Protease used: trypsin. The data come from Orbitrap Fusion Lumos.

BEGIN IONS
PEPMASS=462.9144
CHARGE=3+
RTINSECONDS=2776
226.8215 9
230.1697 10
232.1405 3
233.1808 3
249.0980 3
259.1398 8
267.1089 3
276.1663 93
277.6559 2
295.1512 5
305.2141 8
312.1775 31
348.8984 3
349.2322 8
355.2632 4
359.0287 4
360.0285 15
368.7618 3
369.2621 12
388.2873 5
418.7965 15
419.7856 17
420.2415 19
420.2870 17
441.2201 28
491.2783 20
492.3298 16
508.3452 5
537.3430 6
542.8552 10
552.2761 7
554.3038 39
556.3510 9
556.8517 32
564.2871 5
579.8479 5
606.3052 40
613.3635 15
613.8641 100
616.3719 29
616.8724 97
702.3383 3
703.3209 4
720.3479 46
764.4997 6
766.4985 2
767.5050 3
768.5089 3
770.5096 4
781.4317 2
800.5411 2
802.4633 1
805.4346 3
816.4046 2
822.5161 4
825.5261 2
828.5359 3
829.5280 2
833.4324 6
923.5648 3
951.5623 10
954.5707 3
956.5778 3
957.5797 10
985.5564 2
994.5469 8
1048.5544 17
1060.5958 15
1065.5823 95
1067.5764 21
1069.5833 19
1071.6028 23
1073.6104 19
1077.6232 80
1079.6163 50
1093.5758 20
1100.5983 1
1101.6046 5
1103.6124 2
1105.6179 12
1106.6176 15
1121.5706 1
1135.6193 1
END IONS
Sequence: [TMTpro]-DADNLLQ[Deamidated]HR - 99%
Chemical formula: C52[13C]7H96N16[15N]2O20
Precursor mass error: -0.7 ppm
Bonds covered: 7 of 8
Measured neutral mass: 1385.721 Da
What each peak is: 720.3479 b4 | 606.3052 b3 | 554.3038 y4 | 312.1775 y2 | 441.2201 y3 | 491.2783 b2 | 420.2415 b1 | 305.2141 cleaved tag | 833.4324 b5 | 295.1512 y2-17 | 703.3209 b4-17 | 702.3383 b4-18 | 805.4346 a5 | 781.4317 y6 | 277.6559 y4^2 | 816.4046 b5-17